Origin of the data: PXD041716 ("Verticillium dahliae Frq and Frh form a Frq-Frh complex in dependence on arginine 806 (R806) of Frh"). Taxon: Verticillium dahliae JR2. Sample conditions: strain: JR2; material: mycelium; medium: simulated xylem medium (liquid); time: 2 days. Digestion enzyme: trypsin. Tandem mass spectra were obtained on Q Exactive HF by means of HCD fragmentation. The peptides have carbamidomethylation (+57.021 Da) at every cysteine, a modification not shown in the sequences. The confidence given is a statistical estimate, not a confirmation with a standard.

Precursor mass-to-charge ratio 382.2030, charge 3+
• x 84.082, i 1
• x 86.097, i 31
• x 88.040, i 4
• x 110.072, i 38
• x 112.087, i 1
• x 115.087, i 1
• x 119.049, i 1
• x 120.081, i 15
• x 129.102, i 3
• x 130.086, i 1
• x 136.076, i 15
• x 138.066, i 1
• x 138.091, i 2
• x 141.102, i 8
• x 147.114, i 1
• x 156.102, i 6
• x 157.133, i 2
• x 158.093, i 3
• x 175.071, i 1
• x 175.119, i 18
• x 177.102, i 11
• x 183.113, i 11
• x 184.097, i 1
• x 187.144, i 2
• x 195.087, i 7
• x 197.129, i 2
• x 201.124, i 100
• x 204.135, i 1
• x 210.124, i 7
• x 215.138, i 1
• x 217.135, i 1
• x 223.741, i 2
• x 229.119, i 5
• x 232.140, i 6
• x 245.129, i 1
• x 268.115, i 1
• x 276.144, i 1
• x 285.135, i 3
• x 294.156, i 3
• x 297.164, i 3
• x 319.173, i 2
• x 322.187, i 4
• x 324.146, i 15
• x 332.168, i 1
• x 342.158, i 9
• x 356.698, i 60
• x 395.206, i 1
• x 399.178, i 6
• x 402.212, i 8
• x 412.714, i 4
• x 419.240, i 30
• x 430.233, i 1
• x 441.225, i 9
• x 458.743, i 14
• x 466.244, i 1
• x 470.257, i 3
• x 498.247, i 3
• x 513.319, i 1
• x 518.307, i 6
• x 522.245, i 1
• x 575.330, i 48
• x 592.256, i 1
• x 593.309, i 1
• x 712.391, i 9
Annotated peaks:
175.119 → y1
322.187 → y2
419.240 → y3
210.124 → y3²⁺
518.307 → y4
575.330 → y5
712.391 → y6
356.698 → y6²⁺
430.233 → y7²⁺
458.743 → y8²⁺
229.119 → b2
158.093 → y1-NH3
402.212 → y3-NH3
88.040 → a1
201.124 → a2
195.087 → HG internal
197.129 → VP internal
217.135 → PF-CO internal
245.129 → PF internal
285.135 → FH internal
294.156 → HGV internal
342.158 → GFH internal
399.178 → GFHG internal
441.225 → FHGV internal
86.097 → L/I immonium
110.072 → H immonium
112.087 → R-NH3 immonium
120.081 → F immonium
ID: DLGFHGVPFR [confident]
Modified residues: none
Formula: C54H77N15O13
Share of listed intensity explained: 79%
Order not shown by the fragments: D1-L2